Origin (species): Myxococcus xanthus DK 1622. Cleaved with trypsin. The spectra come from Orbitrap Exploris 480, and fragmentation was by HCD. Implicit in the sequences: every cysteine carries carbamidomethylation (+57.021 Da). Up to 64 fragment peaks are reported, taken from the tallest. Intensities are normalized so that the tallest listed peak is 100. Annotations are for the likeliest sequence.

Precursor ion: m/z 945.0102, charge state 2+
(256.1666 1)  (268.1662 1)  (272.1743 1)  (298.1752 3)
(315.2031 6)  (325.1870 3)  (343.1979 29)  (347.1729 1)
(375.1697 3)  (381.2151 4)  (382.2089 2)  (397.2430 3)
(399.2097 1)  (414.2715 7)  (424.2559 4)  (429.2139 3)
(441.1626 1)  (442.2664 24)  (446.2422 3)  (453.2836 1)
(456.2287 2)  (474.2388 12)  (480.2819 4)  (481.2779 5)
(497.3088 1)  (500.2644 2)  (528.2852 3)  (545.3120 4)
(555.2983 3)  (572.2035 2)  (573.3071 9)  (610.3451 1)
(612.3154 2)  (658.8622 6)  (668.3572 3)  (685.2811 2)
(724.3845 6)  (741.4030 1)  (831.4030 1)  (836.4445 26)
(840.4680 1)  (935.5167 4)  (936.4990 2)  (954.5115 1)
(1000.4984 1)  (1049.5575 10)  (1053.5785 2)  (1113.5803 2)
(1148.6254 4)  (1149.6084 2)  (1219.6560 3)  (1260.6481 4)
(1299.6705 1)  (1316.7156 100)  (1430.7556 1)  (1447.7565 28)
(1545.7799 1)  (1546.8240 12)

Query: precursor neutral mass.
Subtract 1.00728 from the m/z and multiply the result by 2: 1888.006 Da.

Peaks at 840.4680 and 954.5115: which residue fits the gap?
The gap is 114.0435, which matches asparagine (N), residue mass 114.0429.

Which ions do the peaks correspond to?
272.1743	y2+
500.2644	y4+
668.3572	y6+
836.4445	y8+
935.5167	y9+
1049.5575	y10+
1148.6254	y11+
1219.6560	y12+
1316.7156	y13+
658.8622	y13++
1447.7565	y14+
724.3845	y14++
1546.8240	y15+
343.1979	b4+
442.2664	b5+
573.3071	b6+
741.4030	b8+
840.4680	b9+
954.5115	b10+
1053.5785	b11+
325.1870	b4-H2O+
424.2559	b5-H2O+
555.2983	b6-H2O+
414.2715	a5+
545.3120	a6+
936.4990	parent-NH3++
256.1666	internal-GVV
268.1662	internal-PAV
382.2089	internal-PAVN
399.2097	internal-VMPA
481.2779	internal-PAVNV

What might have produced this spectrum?
SGVVVMPAVNVPAPAPMPR
Match probability: 0.99
Lower-ranked matches: none close
Probable second peptide in the scan: ITQDGIFLEQLEADPAK (2+, m/z 944.48): y3+ 315.2031, y9+ 1000.4984, y10+ 1113.5803, y11+ 1260.6481, y13+ 1430.7556, y14+ 1545.7799